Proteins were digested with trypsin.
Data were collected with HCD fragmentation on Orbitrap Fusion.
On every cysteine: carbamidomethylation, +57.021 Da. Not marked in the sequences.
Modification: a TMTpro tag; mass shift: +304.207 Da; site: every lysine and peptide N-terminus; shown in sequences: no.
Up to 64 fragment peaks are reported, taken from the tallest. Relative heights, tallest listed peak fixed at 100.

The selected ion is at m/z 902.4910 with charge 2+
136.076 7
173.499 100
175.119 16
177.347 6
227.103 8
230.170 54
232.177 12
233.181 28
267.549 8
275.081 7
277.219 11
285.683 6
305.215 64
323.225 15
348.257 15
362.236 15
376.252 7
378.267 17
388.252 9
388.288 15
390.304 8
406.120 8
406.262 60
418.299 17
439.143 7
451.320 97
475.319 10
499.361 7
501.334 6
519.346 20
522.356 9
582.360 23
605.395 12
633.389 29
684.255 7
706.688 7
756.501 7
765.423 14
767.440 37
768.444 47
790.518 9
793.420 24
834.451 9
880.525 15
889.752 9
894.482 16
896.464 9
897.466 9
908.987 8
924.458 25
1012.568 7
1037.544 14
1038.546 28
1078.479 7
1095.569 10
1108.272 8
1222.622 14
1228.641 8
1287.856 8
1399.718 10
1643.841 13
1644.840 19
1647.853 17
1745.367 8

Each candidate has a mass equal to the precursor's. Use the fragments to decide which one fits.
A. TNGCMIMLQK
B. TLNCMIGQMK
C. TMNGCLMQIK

B

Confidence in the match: confident, 99%
Fragment assignments: tag ion = 305.22, a1 = 378.27, int NCM = 406.12, b1 = 406.26, y1 = 451.32, b2-H2O = 501.33, b2 = 519.35, y2 = 582.36, a3 = 605.40, b3 = 633.39, a4 = 765.42, y4 = 767.44, b4 = 793.42, y5 = 880.53, a5 = 896.46, a5+i = 897.47, b5 = 924.46, b6 = 1037.54, b8 = 1222.62